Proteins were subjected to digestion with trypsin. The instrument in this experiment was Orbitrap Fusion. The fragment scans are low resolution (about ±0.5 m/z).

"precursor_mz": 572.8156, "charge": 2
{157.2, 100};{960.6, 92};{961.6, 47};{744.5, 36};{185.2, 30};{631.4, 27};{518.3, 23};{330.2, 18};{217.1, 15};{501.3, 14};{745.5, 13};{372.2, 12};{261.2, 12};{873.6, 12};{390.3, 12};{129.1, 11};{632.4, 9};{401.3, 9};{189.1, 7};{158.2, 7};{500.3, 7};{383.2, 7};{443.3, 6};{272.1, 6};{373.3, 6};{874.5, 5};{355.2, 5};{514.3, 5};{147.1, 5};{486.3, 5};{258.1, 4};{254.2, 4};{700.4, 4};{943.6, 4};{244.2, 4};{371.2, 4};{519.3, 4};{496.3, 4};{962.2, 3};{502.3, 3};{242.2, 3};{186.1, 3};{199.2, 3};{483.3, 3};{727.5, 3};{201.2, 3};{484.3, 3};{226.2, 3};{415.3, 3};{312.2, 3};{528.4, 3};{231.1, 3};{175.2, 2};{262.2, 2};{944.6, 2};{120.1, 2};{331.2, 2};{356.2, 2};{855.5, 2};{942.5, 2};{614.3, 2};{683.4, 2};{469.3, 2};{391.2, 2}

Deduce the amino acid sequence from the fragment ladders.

Neutral mass 1143.617 Da (precursor m/z 572.8156, 2+).

Starting from water plus a proton (19.018), the y series reads from the C-terminus:
y1 147.1: +128.1 = K/Q
y2 261.2: +114.1 = N
y3 390.3: +129.1 = E
y4 518.3: +128.0 = K/Q
y5 631.4: +113.1 = L/I
y6 744.5: +113.1 = L/I
y7 873.6: +129.1 = E
y8 960.6: +87.0 = S
From the last y ion to the intact peptide (MH+): 184.0 = tentatively A + L/I, or P + S, order unknown

The b series goes from the N-terminus, and its starting value is a proton (1.007):
b2 185.2: +184.2 = tentatively A + L/I, or P + S, order unknown
b3 272.1: +86.9 = S
b4 401.3: +129.2 = E
b5 514.3: +113.0 = L/I

That gives <gap 184.2>SELL(K/Q)EN(K/Q); these steps do not settle the rest. Leu and Ile weigh the same, so both are written L.

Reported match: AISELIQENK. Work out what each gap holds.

184.2 Da is AI, whose residues add up to 184.121.
Total: 1143.614 Da calculated, 1143.617 Da from the precursor.

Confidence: high
Ions assigned:
147.1  y1 +K
261.2  y2 +N
390.3  y3 +E
518.3  y4 +Q
631.4  y5 +I
744.5  y6 +L
873.6  y7 +E
960.6  y8 +S
185.2  b2 +AI
272.1  b3 +S
401.3  b4 +E
514.3  b5 +L
129.1  y1-H2O
372.2  y3-H2O
500.3  y4-H2O
501.3  y4-NH3
855.5  y7-H2O
942.5  y8-H2O
943.6  y8-NH3
254.2  b3-H2O
383.2  b4-H2O
496.3  b5-H2O
157.2  a2
391.2  y3 13C
502.3  y4-NH3 13C
519.3  y4 13C
632.4  y5 13C
745.5  y6 13C
874.5  y7 13C
944.6  y8-NH3 13C
961.6  y8 13C